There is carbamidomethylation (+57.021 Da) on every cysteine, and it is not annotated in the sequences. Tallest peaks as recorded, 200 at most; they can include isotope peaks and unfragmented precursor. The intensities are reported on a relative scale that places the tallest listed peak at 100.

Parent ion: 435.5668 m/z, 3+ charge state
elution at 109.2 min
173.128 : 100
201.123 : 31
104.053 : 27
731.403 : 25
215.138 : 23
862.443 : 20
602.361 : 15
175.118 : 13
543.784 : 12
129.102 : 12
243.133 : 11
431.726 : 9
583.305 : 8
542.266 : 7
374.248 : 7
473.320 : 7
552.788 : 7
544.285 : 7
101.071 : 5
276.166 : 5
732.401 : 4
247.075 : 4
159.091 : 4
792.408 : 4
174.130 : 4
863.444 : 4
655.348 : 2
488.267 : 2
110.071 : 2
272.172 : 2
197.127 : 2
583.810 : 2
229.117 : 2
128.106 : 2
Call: TVELMEEVAKR
Confidence in the match: very high, 99%
Modified residues: none
Calculated monoisotopic mass: 1303.6806 Da
Precursor error: -1.5 ppm
Intensity explained: 85%
Bonds covered: 8 of 10
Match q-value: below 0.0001
Neutral mass: 1303.679 Da
Peaks accounted for: 104.053 immonium M, 173.128 a2, 174.130 a2 isotope, 175.118 y1, 201.123 b2, 215.138 int(EL-CO), 229.117 int(VE), 243.133 int(EL), 374.248 y3, 431.726 y7²⁺, 473.320 y4, 488.267 y8²⁺, 543.784 y9-H2O²⁺, 544.285 y9-H2O²⁺ isotope, 552.788 y9²⁺, 602.361 y5, 731.403 y6, 732.401 y6 isotope, 862.443 y7, 863.444 y7 isotope

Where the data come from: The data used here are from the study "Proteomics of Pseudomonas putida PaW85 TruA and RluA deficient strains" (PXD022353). The sample under study is from Pseudomonas putida KT2440. The proteins underwent trypsin digestion. Instrument for these spectra: LTQ Orbitrap XL.